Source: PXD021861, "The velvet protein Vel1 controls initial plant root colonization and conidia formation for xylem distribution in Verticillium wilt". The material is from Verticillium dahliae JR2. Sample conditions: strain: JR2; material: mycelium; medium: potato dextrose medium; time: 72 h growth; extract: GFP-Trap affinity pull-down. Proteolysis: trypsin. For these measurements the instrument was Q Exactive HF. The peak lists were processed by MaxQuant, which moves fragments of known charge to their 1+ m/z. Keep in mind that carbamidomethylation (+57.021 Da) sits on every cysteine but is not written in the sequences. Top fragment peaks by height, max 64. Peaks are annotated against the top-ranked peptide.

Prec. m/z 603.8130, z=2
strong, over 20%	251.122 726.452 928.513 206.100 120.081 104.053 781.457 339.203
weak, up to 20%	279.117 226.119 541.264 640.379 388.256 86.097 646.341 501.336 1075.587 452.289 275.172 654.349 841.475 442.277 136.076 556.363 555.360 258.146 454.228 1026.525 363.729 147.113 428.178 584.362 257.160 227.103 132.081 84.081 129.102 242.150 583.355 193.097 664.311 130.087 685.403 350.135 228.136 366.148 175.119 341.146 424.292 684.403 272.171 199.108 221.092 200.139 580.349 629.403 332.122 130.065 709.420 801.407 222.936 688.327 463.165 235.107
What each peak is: 147.113 y1; 275.172 y2; 388.256 y3; 501.336 y4; 629.403 y5; 726.452 y6; 363.729 y6(2+); 841.475 y7; 928.513 y8; 1075.587 y9; 279.117 b2; 366.148 b3; 129.102 y1-H2O; 130.087 y1-NH3; 257.160 y2-H2O; 258.146 y2-NH3; 709.420 y6-NH3; 463.165 b4-H2O; 251.122 a2; 226.119 PQ internal; 235.107 FS internal; 242.150 QL internal; 332.122 FSD-H2O internal; 339.203 PQL internal; 341.146 DPQ internal; 350.135 FSD internal; 428.178 SDPQ internal; 452.289 PQLI internal; 454.228 DPQL internal; 580.349 PQLIQ internal; 84.081 Imm-K-NH3; 86.097 Imm-L/I; 104.053 Imm-M; 120.081 Imm-F
Sequence: MFSDPQLIQK
Certainty: 99%
Mods: none; Precursor mass error: +0.0 ppm; Source protein: STI1 domain-containing protein (BJF96_g9530, A0A2J8DBF0); Residues: 137-146; Residues the ladder does not order: none